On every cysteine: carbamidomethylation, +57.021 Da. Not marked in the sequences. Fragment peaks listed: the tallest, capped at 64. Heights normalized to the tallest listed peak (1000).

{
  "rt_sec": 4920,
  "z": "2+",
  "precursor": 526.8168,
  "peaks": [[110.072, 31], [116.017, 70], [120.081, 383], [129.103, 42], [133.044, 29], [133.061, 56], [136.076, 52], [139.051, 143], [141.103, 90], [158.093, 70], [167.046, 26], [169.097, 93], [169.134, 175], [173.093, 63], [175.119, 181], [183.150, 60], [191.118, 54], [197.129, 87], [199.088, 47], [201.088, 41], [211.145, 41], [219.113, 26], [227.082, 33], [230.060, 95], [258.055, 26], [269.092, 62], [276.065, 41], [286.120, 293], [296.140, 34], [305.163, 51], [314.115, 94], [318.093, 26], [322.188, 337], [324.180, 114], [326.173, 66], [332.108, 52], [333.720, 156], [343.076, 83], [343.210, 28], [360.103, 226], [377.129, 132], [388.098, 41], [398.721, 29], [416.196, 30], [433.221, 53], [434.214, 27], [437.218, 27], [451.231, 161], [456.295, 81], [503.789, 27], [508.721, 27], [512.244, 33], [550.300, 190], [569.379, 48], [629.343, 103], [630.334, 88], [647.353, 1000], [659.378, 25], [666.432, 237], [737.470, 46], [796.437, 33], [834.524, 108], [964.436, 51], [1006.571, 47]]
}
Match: FAPAPLLAPR
How sure: confident, 99%
Next best: none in contention
Share of listed intensity explained: 22% | Source protein: Larval cuticle protein (100101156, Q2F5V5) | Taxon: Bombyx mori | Measured neutral mass: 1051.619 Da | Order not fixed by the main ion series: F1-A2, A8-P9
Matched peaks: 120.08 imm F, 666.43 y6, 175.12 y1, 333.72 y6++, 834.52 y8, 456.30 y4, 158.09 y1-NH3, 191.12 a2, 569.38 y5, 737.47 y7, 343.21 y3, 219.11 b2

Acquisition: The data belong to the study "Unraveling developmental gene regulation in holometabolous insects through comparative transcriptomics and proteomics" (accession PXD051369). In terms of species, the sample is from Bombyx mori. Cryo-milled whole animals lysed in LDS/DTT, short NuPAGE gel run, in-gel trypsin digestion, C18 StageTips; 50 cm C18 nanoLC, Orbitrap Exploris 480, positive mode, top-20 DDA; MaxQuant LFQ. Recorded for this sample: material: whole animal; time: pupa, day 3 post-pupation; stage: pupa. The enzyme used for digestion was trypsin. Fragmentation by HCD; spectra measured on Orbitrap Exploris 480.